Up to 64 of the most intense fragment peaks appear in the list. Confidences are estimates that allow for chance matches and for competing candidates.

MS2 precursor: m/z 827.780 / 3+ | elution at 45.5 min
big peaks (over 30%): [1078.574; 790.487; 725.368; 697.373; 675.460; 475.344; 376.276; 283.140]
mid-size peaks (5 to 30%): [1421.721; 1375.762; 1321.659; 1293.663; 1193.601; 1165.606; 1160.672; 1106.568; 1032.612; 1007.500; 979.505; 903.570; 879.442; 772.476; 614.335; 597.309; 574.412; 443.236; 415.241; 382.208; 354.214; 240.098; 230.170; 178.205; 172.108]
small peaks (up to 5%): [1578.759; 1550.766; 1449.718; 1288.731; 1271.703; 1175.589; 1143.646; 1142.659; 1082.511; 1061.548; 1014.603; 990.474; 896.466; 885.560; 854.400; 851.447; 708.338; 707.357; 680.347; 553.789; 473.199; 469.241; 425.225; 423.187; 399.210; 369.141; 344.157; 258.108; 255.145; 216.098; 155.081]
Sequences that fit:
* RGAGTPGQPGQVSQQELDTVVK[TMT6plex] (0.99)
Calculated monoisotopic mass: 2480.3186 Da; Explained intensity: 92%; Bond coverage: 15 of 21; Organism: Mus musculus
Annotation:
mz,ion
155.08,internal PG
216.10,internal SQ
230.17,intact tag
240.10,internal QE-18
258.11,internal QE
283.14,internal PGQ
344.16,internal SQQ
376.28,y1
382.21,internal PGQV
415.24,a5
425.23,b5-18
443.24,b5
469.24,internal PGQVS
473.20,internal SQQE
475.34,y2
553.79,b12^2
574.41,y3
597.31,b7
675.46,y4
697.37,a8
707.36,b8-18
708.34,b8-17
725.37,b8
772.48,y5-18
790.49,y5
851.45,a10
879.44,b10
885.56,y6-18
903.57,y6
979.51,a11
990.47,b11-17
1007.50,b11
1014.60,y7-18
1032.61,y7
1078.57,a12
1106.57,b12
1142.66,y8-18
1143.65,y8-17
1160.67,y8
1165.61,a13
1175.59,b13-18
1193.60,b13
1271.70,y9-17
1288.73,y9
1293.66,a14
1321.66,b14
1375.76,y10
1421.72,a15
1449.72,b15
1550.77,a16
1578.76,b16

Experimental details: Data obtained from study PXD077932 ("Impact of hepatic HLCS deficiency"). Sample from Mus musculus. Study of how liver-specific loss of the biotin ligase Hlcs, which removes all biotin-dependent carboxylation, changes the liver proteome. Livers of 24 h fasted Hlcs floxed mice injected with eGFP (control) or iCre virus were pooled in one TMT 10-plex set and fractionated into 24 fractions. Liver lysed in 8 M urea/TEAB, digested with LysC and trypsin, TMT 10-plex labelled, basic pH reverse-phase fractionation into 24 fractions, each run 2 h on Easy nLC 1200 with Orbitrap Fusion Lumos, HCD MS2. Experimental condition: run type: fraction series; material: liver; genotype: Hlcs floxed; time: 24 h fasted; tmt mix: eGFP-injected control and iCre-injected Hlcs liver knockout; fraction: 9. enzyme=trypsin. Instrument and fragmentation method: Orbitrap Fusion Lumos, HCD.